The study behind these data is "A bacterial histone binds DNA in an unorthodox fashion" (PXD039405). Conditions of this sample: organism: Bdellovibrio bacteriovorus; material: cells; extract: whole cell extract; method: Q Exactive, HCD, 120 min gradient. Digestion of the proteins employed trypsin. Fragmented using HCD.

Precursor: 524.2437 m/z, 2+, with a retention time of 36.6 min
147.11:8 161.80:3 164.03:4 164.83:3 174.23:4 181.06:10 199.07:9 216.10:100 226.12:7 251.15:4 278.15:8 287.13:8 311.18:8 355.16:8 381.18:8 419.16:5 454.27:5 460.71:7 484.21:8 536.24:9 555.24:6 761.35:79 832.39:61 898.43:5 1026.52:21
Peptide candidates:
- SQAPQEEMK [99%]
Modified residues: none
Formula: C42H70N12O17S
Protein: Lipoprotein (B9G79_14495, A0A1Z3NB61)
Species: Bdellovibrio bacteriovorus
Neutral mass: 1046.473 Da
Residues whose order the peaks leave open: S1-Q2, P4-Q5
Peak identities:
147.11: y1
199.07: b2-NH3
216.10: b2
226.12: int(PQ)
278.15: y2
287.13: b3
355.16: int(PQE)
381.18: y6++
484.21: int(PQEE)
536.24: y4
761.35: y6
832.39: y7